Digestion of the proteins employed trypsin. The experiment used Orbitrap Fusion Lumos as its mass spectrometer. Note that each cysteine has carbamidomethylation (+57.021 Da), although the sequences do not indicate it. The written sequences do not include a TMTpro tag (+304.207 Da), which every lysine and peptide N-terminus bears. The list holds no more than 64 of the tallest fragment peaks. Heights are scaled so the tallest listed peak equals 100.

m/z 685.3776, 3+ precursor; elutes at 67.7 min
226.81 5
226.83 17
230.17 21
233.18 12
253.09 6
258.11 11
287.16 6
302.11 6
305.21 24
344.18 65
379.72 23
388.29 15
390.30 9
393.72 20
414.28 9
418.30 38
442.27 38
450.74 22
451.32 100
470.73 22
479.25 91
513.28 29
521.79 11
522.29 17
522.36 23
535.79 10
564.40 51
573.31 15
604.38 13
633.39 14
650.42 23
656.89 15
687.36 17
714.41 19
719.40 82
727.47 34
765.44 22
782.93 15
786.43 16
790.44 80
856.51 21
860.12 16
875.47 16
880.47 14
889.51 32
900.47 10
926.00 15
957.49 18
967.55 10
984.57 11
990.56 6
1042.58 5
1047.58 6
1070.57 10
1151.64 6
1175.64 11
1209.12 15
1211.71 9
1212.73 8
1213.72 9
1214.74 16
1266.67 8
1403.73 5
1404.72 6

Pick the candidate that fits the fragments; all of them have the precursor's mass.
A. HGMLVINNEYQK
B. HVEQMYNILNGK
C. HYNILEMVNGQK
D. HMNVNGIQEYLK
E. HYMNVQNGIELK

The peptide is HMNVNGIQEYLK (D). How many b and y ions match? 2 for A, 2 for B, 2 for C, 18 for D and 3 for E.

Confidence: 90%
Peaks accounted for:
  451.32 y1
  564.40 y2
  727.47 y3
  856.51 y4
  984.57 y5
  442.27 b1
  573.31 b2
  287.16 b2^2
  687.36 b3
  344.18 b3^2
  786.43 b4
  393.72 b4^2
  900.47 b5
  450.74 b5^2
  957.49 b6
  479.25 b6^2
  1070.57 b7
  535.79 b7^2
  967.55 y5-17
  470.73 b6-17^2
  414.28 a1
  1042.58 a7
  258.11 internal-QE
  305.21 cleaved tag